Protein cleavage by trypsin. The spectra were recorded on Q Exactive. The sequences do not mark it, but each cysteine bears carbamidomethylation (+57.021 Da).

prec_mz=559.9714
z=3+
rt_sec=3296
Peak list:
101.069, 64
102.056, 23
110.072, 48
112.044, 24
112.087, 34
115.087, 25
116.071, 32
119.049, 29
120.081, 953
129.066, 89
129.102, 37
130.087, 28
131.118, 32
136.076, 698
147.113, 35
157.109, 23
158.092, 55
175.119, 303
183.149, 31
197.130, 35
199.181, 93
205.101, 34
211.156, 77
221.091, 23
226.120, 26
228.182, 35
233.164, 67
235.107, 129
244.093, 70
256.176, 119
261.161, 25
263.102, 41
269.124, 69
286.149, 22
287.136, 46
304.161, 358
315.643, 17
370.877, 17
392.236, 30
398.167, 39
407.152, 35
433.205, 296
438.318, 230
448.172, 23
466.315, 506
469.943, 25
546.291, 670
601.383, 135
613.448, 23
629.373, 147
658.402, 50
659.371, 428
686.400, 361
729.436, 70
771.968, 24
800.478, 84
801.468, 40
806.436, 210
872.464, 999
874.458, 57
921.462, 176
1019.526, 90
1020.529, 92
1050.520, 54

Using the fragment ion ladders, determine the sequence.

Since the precursor at m/z 559.9714 has charge 3+, its neutral mass is 1676.892 Da.

The y ions, taken from the C-terminus, build up from water plus a proton (19.018):
y1 175.119: +156.101 = R
y2 304.161: +129.042 = E
y3 433.205: +129.044 = E
y4 546.291: +113.086 = L/I
y5 659.371: +113.080 = L/I
y6 806.436: +147.065 = F
y7 921.462: +115.026 = D
From: last y ion; to: whole peptide (MH+); difference: 756.44 = an unresolved gap

b fragments, read from the N-terminus, starting with one proton (1.007):
b2 256.176: +255.169 = a gap, perhaps R + V
b4 466.315: +210.139 = a gap, perhaps L/I + P
b5 629.373: +163.058 = Y
b6 686.400: +57.027 = G
b? 872.464: +186.064 = a gap, perhaps W, or A + D, or E + G
b? 1019.526: +147.062 = F

Given the precursor mass, the b ion at 686.400 and the y ion at 921.462 break bonds that are 71.04 apart: A

What the steps support is [255.169][210.139]YGADFLLEER; they leave the rest open. L stands for leucine or isoleucine, which have the same mass.

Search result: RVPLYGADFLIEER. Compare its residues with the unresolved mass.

The gap of 255.169 is RV, calculated 255.170.
The gap of 210.139 is PL, calculated 210.137.
The peptide's calculated mass is 1676.889 Da.

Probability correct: 0.99
Marked peaks:
ion	m/z
immonium E	102.056
immonium R-NH3	112.087
immonium F	120.081
int(GA)	129.066
immonium Y	136.076
y1-H2O	157.109
y1-NH3	158.092
y1	175.119
int(VP)	197.130
int(YG)	221.091
a2	228.182
int(FL-CO)	233.164
int(DF-CO)	235.107
int(GAD)	244.093
b2	256.176
int(FL)	261.161
int(DF)	263.102
y2-H2O	286.149
y2-NH3	287.136
y2	304.161
y3	433.205
a4	438.318
b4	466.315
y4	546.291
a5	601.383
b5	629.373
a6	658.402
y5	659.371
b6	686.400
y6	806.436
b8	872.464
y7	921.462
b9	1019.526
b9 iso1	1020.529